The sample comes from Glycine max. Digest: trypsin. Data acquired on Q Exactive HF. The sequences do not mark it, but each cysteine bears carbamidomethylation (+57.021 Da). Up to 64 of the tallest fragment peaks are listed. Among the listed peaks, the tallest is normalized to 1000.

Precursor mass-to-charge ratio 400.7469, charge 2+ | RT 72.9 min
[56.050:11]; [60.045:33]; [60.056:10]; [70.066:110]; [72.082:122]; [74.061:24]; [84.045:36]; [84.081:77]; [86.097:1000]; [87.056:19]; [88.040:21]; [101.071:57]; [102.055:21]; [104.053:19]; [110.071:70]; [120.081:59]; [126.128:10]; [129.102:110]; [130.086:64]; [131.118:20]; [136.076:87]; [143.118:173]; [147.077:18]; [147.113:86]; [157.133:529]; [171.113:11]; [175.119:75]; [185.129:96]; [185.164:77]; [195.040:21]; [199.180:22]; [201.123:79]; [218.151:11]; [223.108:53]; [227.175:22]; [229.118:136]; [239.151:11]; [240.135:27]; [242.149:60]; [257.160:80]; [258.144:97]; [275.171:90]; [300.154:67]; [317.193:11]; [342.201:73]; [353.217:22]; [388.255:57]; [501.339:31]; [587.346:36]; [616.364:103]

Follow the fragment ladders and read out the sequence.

The neutral mass of the precursor (m/z 400.7469, 2+) is 799.479 Da.

Starting from water plus a proton (19.018), the y series reads from the C-terminus:
y1 147.113: +128.095 = K
y2 275.171: +128.058 = Q
y3 388.255: +113.084 = L/I
y4 501.339: +113.084 = L/I
y5 616.364: +115.025 = D
Difference between MH+ and the last y ion: 184.12 = tentatively A + L/I, order unknown

b fragments, read from the N-terminus, starting with one proton (1.007):
b2 185.129: +184.122 = tentatively A + L/I, order unknown
b3 300.154: +115.025 = D

Combined: (184.122 Da)DLLQK. These steps give only the mass of each gap. L stands for leucine or isoleucine, which have the same mass.

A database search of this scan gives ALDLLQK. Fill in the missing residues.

184.122 Da is AL, whose residues add up to 184.121.
The peptide's calculated mass is 799.480 Da.

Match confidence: very likely
Marked peaks: 84.045 (imm Q-17), 84.081 (imm K-17), 86.097 (imm L/I), 88.040 (imm D), 101.071 (imm Q), 129.102 (y1-18), 130.086 (y1-17), 147.113 (y1), 157.133 (a2), 185.129 (b2), 199.180 (internal LL-28), 201.123 (internal LD-28), 227.175 (internal LL), 229.118 (internal LD), 242.149 (internal LQ), 257.160 (y2-18), 258.144 (y2-17), 275.171 (y2), 300.154 (b3), 342.201 (internal LDL), 388.255 (y3), 501.339 (y4), 616.364 (y5)